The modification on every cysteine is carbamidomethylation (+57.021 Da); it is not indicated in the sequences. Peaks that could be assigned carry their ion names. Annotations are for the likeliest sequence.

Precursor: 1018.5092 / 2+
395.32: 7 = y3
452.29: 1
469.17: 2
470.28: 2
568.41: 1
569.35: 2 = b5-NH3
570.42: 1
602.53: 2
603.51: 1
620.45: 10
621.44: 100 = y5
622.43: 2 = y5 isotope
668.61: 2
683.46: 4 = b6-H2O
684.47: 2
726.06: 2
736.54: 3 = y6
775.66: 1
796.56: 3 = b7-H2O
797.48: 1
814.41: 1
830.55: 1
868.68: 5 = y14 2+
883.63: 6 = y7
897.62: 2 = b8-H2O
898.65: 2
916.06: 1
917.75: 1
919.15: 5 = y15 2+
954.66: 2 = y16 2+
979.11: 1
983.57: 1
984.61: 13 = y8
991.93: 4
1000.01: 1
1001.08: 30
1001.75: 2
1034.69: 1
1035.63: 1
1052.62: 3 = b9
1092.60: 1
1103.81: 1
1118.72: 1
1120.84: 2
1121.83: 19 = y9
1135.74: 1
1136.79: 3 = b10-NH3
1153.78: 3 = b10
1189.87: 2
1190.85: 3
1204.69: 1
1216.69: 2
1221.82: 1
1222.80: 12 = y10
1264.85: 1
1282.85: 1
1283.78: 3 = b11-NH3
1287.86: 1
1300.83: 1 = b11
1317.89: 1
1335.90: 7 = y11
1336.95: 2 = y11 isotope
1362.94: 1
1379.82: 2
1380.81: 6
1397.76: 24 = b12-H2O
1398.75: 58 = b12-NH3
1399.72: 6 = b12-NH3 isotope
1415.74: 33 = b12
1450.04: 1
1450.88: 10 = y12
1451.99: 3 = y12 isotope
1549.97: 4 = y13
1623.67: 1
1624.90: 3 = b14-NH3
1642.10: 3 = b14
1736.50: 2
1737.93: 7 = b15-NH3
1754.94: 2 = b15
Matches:
1) QATWVDLTHTFDPEIPR[+10.0083]: 99%
Chemical formula: C86[13C]6H136N20[15N]4O28
Precursor mass error: -0.0 ppm
Share of listed intensity explained: 76%
Bond coverage: 14 of 16
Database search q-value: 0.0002

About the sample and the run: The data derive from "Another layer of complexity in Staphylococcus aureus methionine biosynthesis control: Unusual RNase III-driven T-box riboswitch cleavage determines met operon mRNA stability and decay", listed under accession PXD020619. The sample is from Staphylococcus aureus subsp. aureus str. Newman. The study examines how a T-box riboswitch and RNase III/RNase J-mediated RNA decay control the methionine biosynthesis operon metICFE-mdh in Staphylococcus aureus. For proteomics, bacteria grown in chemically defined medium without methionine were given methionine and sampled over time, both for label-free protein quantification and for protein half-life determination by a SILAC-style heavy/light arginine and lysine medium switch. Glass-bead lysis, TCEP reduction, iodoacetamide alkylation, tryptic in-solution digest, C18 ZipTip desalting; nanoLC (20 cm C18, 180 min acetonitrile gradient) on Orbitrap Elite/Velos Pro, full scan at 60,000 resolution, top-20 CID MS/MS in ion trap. Conditions of this sample: strain: Newman; material: cells; medium: chemically defined medium without methionine; treatment: methionine addition after methionine deprivation; dose: 10 mM methionine. The digesting enzyme was trypsin. Fragment tolerance: 0.5 m/z.